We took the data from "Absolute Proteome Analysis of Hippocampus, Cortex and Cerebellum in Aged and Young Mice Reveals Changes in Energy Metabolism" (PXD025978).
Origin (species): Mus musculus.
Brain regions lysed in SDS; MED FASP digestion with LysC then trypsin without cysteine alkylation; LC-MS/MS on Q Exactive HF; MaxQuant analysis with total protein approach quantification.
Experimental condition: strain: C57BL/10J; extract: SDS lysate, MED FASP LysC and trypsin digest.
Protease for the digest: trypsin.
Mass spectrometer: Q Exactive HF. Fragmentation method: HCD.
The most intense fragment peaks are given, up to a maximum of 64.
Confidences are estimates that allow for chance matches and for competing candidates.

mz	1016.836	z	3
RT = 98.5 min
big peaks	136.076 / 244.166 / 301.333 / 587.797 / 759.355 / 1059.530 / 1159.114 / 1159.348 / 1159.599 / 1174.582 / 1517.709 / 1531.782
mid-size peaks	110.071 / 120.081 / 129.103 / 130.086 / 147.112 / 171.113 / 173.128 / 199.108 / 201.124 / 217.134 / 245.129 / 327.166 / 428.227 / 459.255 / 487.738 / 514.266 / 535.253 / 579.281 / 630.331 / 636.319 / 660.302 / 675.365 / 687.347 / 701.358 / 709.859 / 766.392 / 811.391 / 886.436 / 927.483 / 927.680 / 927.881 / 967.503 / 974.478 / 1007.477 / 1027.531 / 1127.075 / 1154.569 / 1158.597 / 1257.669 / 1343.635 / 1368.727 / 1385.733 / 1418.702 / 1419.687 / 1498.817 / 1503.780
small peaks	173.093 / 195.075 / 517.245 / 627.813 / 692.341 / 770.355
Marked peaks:
1517.709  y14
759.355  y14++
1174.582  b10
136.076  imm Y
587.797  b10++
1531.782  b13
636.319  b11++
129.103  y1-H2O
709.859  b12++
201.124  b2
173.128  a2
428.227  y4
245.129  int. PF
147.112  y1
120.081  imm F
579.281  b10-NH3++
1418.702  b12
110.071  imm H
130.086  y1-NH3
660.302  y12++
217.134  int. PF-CO
766.392  b13++
171.113  int. PT-CO
199.108  int. PT
967.503  b17++
627.813  b11-NH3++
Proposed peptide: SLYPDRVTQNPFIPTFGDDQCLLHGSK, probability 90%
Elemental formula: C136H206N36O42S
Bond coverage: 9 of 26
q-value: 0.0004
Protein match: Glutamate receptor ionotropic, NMDA 2B (Grin2b, Q01097)
Protein positions: 1374-1400
Neutral mass: 3047.486 Da
Order taken from the database: S1-L2, Y3-N10, P14-T15, F16-G17, D18-L23, H24-S26